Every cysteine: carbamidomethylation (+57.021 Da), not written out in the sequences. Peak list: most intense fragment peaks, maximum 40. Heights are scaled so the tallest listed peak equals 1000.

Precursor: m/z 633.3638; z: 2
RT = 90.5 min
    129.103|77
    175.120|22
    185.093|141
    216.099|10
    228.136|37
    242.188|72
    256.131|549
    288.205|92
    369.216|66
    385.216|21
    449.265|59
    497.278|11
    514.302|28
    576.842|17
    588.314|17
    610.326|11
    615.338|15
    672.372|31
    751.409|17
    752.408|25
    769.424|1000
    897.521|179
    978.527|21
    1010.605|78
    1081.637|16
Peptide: [Acetyl]-AAALKPSAPEIR - firm
Modified residues: acetylation on the N-terminus
Precursor error: -0.7 ppm
Intensity explained: 94%
Bonds covered: 9 of 11
Protein match: Aspartyl aminopeptidase (dnpp-1, Q19087)
Location: 2-13
Species: Caenorhabditis elegans
Precursor neutral mass: 1264.713 Da
Order not shown by the fragments: S7-A8, P9-E10
Assignments: y1 = 175.120; b2 = 185.093; a3 = 228.136; internal LK = 242.188; b3 = 256.131; y2 = 288.205; b4 = 369.216; y7 2+ = 385.216; y8 2+ = 449.265; y4-NH3 = 497.278; y4 = 514.302; y11 2+ = 576.842; y6 = 672.372; y7-H2O = 751.409; y7 = 769.424; y8 = 897.521; b10 = 978.527; y9 = 1010.605; y10 = 1081.637

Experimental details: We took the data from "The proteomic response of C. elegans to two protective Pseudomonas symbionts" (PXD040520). Sample organism: Caenorhabditis elegans. Conditions of this sample: material: whole body; genotype: wild type; treatment: Pseudomonas lurida MYb11; time: 12 h post L4 (young adult); medium: peptone-free medium plates. enzyme=trypsin. Instrument: Orbitrap Fusion Lumos, HCD.